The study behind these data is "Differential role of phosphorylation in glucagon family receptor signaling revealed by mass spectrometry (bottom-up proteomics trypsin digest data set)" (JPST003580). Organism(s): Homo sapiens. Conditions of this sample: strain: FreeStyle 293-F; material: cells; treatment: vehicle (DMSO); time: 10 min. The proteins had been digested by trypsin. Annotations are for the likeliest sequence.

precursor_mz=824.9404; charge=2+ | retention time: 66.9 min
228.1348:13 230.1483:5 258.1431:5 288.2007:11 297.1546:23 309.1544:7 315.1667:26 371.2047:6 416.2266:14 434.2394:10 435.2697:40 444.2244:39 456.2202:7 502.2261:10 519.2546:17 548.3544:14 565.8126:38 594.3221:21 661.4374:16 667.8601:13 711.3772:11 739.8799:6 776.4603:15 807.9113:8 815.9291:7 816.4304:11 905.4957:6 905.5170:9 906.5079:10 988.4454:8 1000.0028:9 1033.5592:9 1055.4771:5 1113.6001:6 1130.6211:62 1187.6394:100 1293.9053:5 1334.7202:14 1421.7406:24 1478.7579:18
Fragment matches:
ion	m/z
y2	288.2007
y3	435.2697
y4	548.3544
y5	661.4374
y6	776.4603
y7	905.5170
y8	1033.5592
y9	1130.6211
y9(2+)	565.8126
y10	1187.6394
y10(2+)	594.3221
y11	1334.7202
y11(2+)	667.8601
y12	1421.7406
y12(2+)	711.3772
y13	1478.7579
y13(2+)	739.8799
b2	228.1348
b3	315.1667
b5	519.2546
b9	988.4454
y9-NH3	1113.6001
b3-H2O	297.1546
b4-H2O	444.2244
precursor-H2O(2+)	815.9291
precursor-NH3(2+)	816.4304
Candidate sequences: {"(cam)-IGSFGPQEDLLFLR": "90%"}
Bonds covered: 12 of 13
Protein match: Acetyl-CoA carboxylase 1 (ACACA, Q13085)
Precursor neutral mass: 1647.866 Da